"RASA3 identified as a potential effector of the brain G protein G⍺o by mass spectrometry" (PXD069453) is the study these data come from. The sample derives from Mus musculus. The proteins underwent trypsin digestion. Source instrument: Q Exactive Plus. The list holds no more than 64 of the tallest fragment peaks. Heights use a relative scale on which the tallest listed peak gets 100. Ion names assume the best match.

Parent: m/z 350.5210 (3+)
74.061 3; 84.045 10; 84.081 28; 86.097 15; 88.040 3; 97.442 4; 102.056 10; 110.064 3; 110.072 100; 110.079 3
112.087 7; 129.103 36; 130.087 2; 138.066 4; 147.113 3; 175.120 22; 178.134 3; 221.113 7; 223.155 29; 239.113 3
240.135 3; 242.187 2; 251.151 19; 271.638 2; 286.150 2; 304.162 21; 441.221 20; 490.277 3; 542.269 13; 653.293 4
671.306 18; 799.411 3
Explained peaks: y1 at 175.120 | y2 at 304.162 | y3 at 441.221 | y3++ at 221.113 | y4 at 542.269 | y4++ at 271.638 | y5 at 671.306 | y6 at 799.411 | b2 at 251.151 | y2-H2O at 286.150 | b4-H2O at 490.277 | a2 at 223.155 | int TH at 239.113 | int IK at 242.187 | imm(T) at 74.061 | imm(E-H2O) at 84.045 | imm(K-NH3) at 84.081 | imm(L/I) at 86.097 | imm(E) at 102.056 | imm(H) at 110.072 | imm(R-NH3) at 112.087
Potential peptides:
1) HIKETHER (confidence 99%)
PTMs: none
Precursor mass error: -0.2 ppm
Intensity explained: 83%
Protein match: Myosin phosphatase Rho-interacting protein (Mprip, Q5SWZ5)
Location: 1017-1024
Precursor neutral mass: 1048.541 Da
Order not fixed by the main ion series: H1-I2